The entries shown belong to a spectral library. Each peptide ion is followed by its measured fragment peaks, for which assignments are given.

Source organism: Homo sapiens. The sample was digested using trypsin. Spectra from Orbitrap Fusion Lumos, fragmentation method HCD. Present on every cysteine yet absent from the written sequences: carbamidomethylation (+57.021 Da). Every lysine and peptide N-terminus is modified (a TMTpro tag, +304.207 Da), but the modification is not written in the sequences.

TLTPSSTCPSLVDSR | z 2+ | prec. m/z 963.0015
138.25 1
175.12 2 y_1
178.40 1
178.41 100
178.41 4
199.79 1
230.17 2
262.15 15 y_2
289.10 1
406.26 5 b_1
519.35 5 b_2
576.37 2
592.40 1 a_3
602.39 2 b_3-H2O
620.39 7 b_3
773.41 2 y_7
804.48 2 b_5
929.21 2
933.44 1 y_8
953.99 4 precursor-H2O^2
1121.52 1 y_10
1152.59 2 b_8
1208.55 2 y_11
1305.61 14 y_12
1311.37 1
1406.66 4 y_13
1503.71 2
1519.74 4 y_14
1620.78 1
1663.85 3 b_13
1695.81 1
1751.85 1
1762.86 2
1763.86 7
1767.87 5
1769.87 7
1821.35 3
P(correct): 0.99

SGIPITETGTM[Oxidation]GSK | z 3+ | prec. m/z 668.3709
178.41 100
178.41 3
178.42 2
183.15 2 int. IP-CO
185.09 1
203.10 1 int. TE-CO
211.14 2 int. IP
213.09 1 int. TE-H2O
230.17 2
231.10 3 int. TE
242.11 1
294.18 6 int. PIT-H2O
305.21 1 tag ion
312.19 2 int. PIT
314.13 1 int. TET-H2O
323.22 2
330.21 3
332.15 1 int. TET
339.71 3 y_4-CH4SO^2
371.16 1
371.71 2 y_4^2
388.29 1
392.25 2 b_1
422.23 2 y_5^2
423.22 1
428.27 1
437.27 2
441.23 1 int. PITE
441.74 2 y_6-H2O^2
449.27 5 b_2
451.32 7 y_1
492.79 2
520.34 1 y_2-H2O
534.36 8 a_3
538.35 6 y_2
561.35 2
562.35 44 b_3
577.36 1 y_3-H2O
595.37 22 y_3
641.37 1
647.38 1
651.39 1
678.41 4 y_4-CH4SO
742.41 4 y_4
744.50 2 a_5
745.49 1
772.49 11 b_5
779.46 2 y_5-CH4SO
818.47 1
836.48 3 y_6-CH4SO
855.53 2 b_6-H2O
873.54 3 b_6
900.48 2 y_6
929.25 2
1001.52 1 y_7
1002.58 3 b_7
1115.32 1
1161.66 1
1821.26 3
1885.44 1
P(correct): 0.99